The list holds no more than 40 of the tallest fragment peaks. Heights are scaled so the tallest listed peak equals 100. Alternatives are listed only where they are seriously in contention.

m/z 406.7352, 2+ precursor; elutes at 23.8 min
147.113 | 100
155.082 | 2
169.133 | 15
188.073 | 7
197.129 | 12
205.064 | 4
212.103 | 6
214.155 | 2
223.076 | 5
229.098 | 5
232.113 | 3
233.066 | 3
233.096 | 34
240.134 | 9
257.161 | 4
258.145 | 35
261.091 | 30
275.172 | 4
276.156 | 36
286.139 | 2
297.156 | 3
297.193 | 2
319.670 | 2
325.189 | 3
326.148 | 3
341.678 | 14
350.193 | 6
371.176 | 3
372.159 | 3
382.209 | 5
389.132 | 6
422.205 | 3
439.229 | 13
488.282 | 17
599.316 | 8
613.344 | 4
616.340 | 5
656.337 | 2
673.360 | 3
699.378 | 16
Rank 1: [Delta:H(2)C(2)]-LGQGGVQK
Confidence: high, 85%
Calculated monoisotopic mass: 811.4552 Da; Precursor mass error: +0.8 ppm; Explained intensity: 52%; Bond coverage: 7 of 7; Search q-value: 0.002; Organism: Mus musculus; Measured neutral mass: 811.456 Da; Residues the ladder does not order: none
Peak annotations: 147.11 y1 | 169.13 a2 | 197.13 b2 | 257.16 y2-18 | 258.15 y2-17 | 275.17 y2 | 297.19 a3 | 325.19 b3 | 382.21 b4 | 422.21 b5-17 | 439.23 b5 | 488.28 y5 | 599.32 y6-17 | 616.34 y6 | 656.34 y7-17 | 673.36 y7

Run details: The sample originates from Mus musculus. Sample details: genotype: wild type; material: platelet releasate; treatment: thrombin 0.5 U/ml; time: 5 min; sex: male. Proteins were cut into peptides with trypsin. Spectra were acquired by HCD fragmentation; the instrument was Q Exactive HF.